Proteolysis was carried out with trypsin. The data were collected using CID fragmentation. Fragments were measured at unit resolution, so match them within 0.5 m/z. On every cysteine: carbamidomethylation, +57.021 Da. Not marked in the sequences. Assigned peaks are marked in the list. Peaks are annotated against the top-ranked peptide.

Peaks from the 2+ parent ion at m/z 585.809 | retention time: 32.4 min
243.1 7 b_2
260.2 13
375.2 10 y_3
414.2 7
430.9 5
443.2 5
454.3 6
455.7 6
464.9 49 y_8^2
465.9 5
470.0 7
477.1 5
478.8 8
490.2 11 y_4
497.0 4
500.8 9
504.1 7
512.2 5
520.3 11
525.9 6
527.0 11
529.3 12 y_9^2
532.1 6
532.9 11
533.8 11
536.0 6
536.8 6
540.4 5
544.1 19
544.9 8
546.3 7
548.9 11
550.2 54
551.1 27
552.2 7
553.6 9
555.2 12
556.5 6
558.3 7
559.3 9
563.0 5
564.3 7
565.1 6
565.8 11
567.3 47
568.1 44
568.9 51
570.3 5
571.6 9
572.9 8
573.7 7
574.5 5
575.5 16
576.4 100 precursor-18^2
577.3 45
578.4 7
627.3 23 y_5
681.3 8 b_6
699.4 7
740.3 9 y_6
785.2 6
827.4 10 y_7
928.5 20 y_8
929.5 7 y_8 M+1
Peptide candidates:
1. LETSLHDLSR (almost certain)
Mods: none
Formula: C49H83N15O18
Bonds covered: 7 of 9
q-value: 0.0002
Measured neutral mass: 1169.603 Da
Stretches of unproven order: L8-R10